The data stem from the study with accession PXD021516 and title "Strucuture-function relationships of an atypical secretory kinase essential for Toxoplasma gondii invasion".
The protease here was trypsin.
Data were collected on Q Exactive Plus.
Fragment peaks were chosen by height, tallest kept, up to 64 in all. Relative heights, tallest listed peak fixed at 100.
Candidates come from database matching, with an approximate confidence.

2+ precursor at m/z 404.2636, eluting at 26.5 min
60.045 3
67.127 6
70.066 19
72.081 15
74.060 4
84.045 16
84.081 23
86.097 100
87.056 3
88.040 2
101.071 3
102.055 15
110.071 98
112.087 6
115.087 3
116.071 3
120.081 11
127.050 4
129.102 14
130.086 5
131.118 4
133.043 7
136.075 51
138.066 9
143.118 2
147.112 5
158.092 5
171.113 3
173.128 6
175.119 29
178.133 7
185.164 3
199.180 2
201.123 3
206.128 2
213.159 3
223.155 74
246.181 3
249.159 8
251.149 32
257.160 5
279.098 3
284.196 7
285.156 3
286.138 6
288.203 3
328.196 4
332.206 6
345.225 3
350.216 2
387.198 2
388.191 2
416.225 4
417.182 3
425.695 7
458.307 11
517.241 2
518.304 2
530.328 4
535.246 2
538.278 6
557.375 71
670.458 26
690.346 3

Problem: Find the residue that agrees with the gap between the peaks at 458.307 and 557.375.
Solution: gap=99.068; residue=valine (V); residue mass=99.068

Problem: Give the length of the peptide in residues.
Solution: The peptide is 7 residues long.

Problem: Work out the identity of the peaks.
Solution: 175.119 -> y1 | 345.225 -> y3 | 458.307 -> y4 | 557.375 -> y5 | 670.458 -> y6 | 251.149 -> b2 | 350.216 -> b3 | 158.092 -> y1-NH3 | 257.160 -> y2-NH3 | 328.196 -> y3-NH3 | 332.206 -> b3-H2O | 223.155 -> a2 | 143.118 -> int. AV-CO | 171.113 -> int. AV | 185.164 -> int. IV-CO | 213.159 -> int. IV | 284.196 -> int. VLA | 72.081 -> imm V | 86.097 -> imm L/I | 110.071 -> imm H | 112.087 -> imm R-NH3

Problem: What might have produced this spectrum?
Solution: HIVLAVR
Confidence in the match: 0.99

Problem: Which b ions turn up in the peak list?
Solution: b2 and b3.